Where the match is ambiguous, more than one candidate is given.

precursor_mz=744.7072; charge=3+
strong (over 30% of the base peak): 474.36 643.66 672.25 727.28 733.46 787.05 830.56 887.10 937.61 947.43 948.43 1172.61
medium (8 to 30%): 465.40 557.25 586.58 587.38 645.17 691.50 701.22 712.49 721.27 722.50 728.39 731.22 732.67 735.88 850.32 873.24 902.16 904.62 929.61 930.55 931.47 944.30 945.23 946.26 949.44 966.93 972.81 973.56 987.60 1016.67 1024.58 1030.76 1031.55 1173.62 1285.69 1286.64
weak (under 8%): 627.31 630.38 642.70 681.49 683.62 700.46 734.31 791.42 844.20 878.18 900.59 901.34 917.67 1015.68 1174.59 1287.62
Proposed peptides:
* AAQAGFADLVLDIPENTTTER	fairly high
Modified residues: none
Elemental formula: C96H154N26O35
Calculated mass: 2231.1070 Da
Mass error: -3.2 ppm
Intensity explained: 34%
Backbone bonds with an ion: 7 of 20
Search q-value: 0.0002
Stretches of unproven order: A1-G5, A7-V10, L11-D12, N16-R21
Annotated peaks: 721.27 is y(6), 850.32 is y(7) +E, 947.43 is y(8) +P, 474.36 is y(8)^2, 645.17 is y(11)^2 +LDI, 844.20 is y(15)^2, 917.67 is y(16)^2 +F, 1172.61 is b(12), 1285.69 is b(13) +I, 643.66 is b(13)^2, 948.43 is y(8) iso1, 1173.62 is b(12) iso1, 1286.64 is b(13) iso1

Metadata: Conditions of this sample: run type: fraction series; organism: Methanosaeta and Candidatus Velamenicoccus archaeovorus (enrichment culture); material: cells; medium: methanogenic medium with limonene as carbon source; extract: 10 000 S pellet (10kS cells); fraction: gel slice 01. Digestion protease: trypsin. Instrument and fragmentation method: LTQ Orbitrap Velos, CID. Fragments were measured at unit resolution, so match them within 0.5 m/z.